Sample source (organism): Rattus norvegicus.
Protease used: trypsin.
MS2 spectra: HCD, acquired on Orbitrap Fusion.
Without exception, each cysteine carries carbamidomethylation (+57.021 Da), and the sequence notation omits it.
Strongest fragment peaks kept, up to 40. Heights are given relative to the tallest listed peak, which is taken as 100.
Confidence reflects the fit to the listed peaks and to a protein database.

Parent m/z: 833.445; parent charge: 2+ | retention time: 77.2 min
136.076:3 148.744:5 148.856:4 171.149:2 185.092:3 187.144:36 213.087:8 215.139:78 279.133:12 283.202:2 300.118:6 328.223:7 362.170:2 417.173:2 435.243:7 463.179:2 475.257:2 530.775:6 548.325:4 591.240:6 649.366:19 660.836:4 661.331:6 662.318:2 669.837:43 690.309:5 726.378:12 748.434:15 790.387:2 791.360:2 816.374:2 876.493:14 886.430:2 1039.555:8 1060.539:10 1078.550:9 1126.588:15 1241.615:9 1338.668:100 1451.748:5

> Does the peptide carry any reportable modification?
No.

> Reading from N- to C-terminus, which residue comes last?
Tyrosine (Y).

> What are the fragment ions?
y2 at 279.133, y5 at 649.366, y6 at 748.434, y7 at 876.493, y8 at 1039.555, y9 at 1126.588, y10 at 1241.615, y11 at 1338.668, y11^2 at 669.837, y12 at 1451.748, y12^2 at 726.378, b2 at 215.139, b3 at 328.223, y11-H2O^2 at 660.836, a2 at 187.144, PD-CO internal at 185.092, PD internal at 213.087, PDS internal at 300.118, PDSY internal at 463.179, PDSYQ internal at 591.240, PDSYQV internal at 690.309, Imm-Y at 136.076

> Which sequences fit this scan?
1. TLIPDSYQVTLRPY	0.99

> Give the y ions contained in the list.
y2, y5, y6, y7, y8, y9, y10, y11 and y12.

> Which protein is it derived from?
Aminopeptidase N (Anpep, P15684), residues 79 to 92 (shared; other genes: 1).

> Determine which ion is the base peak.
The annotation at m/z 1338.668 is y11, which stands for the last 11 residues (PDSYQVTLRPY), charge 1+.

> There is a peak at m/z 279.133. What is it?
The ion y2 accounts for m/z 279.133: the last 2 residues (PY), charge 1+.